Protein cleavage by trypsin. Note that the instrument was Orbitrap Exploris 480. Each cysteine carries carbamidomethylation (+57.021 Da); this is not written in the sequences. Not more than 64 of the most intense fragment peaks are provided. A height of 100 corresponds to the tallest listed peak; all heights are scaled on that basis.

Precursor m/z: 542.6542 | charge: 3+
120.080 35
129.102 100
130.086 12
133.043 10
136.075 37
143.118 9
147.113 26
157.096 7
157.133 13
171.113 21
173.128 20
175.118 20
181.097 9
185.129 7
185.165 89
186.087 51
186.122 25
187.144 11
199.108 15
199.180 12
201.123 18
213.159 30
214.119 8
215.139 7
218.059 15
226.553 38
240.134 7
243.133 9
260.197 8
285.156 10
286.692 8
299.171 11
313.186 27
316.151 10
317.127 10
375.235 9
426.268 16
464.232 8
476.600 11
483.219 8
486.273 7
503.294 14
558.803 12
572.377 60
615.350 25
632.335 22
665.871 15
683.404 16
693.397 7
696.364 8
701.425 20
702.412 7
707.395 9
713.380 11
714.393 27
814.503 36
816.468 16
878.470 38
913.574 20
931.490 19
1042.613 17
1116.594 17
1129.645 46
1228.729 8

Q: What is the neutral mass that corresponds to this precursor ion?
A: The neutral mass is 1624.941 Da, from (m/z − 1.00728) × 3.

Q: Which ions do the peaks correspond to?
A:
y1 147.113
y2 260.197
y5 572.377
y5 2+ 286.692
y6 701.425
y7 814.503
y8 913.574
y9 1042.613
y10 1129.645
y13 2+ 707.395
b2 213.159
b7 713.380
y1-H2O 129.102
y1-NH3 130.086
y6-H2O 683.404
b7-NH3 696.364
a2 185.165
ANV internal 285.156
LAN internal 299.171
PSK internal 313.186
VSE internal 316.151
PSKI internal 426.268

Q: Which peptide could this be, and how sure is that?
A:
* VLANVSEVIEPSKIK - high

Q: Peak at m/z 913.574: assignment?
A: m/z 913.574 is labelled y8, which refers to the last 8 residues (VIEPSKIK), charge 1+.

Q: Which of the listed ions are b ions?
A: b2 and b7.

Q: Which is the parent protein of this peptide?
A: Flavoprotein (Ferpe_0432, H9UAM9), residues 61 to 75.

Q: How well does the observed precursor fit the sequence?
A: Taking 542.6539 as the calculated m/z, the error equals +0.5 ppm.